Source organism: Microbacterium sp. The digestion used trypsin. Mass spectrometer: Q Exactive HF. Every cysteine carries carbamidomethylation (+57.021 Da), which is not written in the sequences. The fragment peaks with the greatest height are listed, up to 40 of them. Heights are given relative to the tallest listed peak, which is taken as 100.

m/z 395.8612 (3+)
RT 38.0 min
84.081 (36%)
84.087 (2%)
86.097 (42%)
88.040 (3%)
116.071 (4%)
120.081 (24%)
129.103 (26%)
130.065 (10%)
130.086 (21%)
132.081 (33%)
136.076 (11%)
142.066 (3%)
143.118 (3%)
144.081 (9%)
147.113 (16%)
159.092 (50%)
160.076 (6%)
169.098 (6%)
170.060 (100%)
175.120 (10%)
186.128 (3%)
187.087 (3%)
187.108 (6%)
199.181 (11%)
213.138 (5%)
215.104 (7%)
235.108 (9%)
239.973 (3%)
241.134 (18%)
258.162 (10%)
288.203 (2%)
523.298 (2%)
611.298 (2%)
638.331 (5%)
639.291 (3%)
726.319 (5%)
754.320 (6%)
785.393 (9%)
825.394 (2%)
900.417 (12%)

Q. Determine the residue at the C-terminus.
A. Residue: lysine (K).

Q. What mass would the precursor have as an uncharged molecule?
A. 1184.562 Da. Working: subtract the proton mass 1.00728 from the m/z, then multiply by 3.

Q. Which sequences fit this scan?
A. WVDFDRGYK - almost certain

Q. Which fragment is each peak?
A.
imm(K-NH3) 84.081
imm(D) 88.040
imm(F) 120.081
y1-H2O+ 129.103
y1-NH3+ 130.086
imm(Y) 136.076
y1+ 147.113
imm(W) 159.092
a2+ 258.162
y4+ 523.298
y5+ 638.331
y6+ 785.393
y7+ 900.417

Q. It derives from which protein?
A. Isoleucine--tRNA ligase (ileS, A0A4Y3QMR3, Microbacterium testaceum), residues 173 to 181.

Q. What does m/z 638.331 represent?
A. m/z 638.331 = y5+; the last 5 residues (DRGYK), charge 1+.